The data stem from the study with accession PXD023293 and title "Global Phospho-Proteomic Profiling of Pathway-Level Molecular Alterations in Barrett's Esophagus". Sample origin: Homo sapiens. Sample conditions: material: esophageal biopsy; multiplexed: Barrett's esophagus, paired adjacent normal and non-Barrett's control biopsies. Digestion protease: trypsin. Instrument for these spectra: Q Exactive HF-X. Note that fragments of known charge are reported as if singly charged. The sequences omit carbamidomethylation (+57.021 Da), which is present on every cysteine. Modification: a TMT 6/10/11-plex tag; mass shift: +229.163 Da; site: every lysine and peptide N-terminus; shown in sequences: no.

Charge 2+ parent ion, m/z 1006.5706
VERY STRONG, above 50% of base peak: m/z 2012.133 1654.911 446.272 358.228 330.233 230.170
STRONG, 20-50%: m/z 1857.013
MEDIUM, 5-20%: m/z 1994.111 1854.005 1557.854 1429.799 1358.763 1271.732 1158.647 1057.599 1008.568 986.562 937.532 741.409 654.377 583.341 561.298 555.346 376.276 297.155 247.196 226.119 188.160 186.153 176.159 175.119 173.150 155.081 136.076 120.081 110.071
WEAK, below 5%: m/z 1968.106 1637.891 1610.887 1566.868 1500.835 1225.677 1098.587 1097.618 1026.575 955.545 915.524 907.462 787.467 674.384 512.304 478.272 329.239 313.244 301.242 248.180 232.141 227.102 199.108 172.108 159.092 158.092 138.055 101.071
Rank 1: QPGAASLTAAQLLDTLGR (firm)
Modifications: only the fixed ones; Molecular formula: C84[13C]4H151N24[15N]O28; Monoisotopic mass: 2011.1265 Da; Intensity explained: 80%; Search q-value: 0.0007; Protein: Protein FAM83H (FAM83H, Q6ZRV2); Species: Homo sapiens; Measured neutral mass: 2011.127 Da
Peak annotations:
ion	m/z
cleaved tag	230.170
b1	358.228
y17	1654.911
precursor	2012.133
y4	446.272
a1	330.233
y1	175.119
y13	1358.763
int(PGA)	226.119
y11	1158.647
b4	583.341
y14	1429.799
int(PG)	155.081
y10	1057.599
y9	986.562
b8-H2O	937.532
y12	1271.732
b9-H2O	1008.568
y5	561.298
int(PGAA)	297.155
b5	654.377
b6	741.409
y16	1557.854
a4	555.346
y8	915.524
b3	512.304
y1-NH3	158.092
y15	1500.835
b8	955.545
y7	787.467
b10	1097.618
y6	674.384
y2	232.141
b11	1225.677
b14	1566.868
imm. Q	101.071
b9	1026.575
y17-NH3	1637.891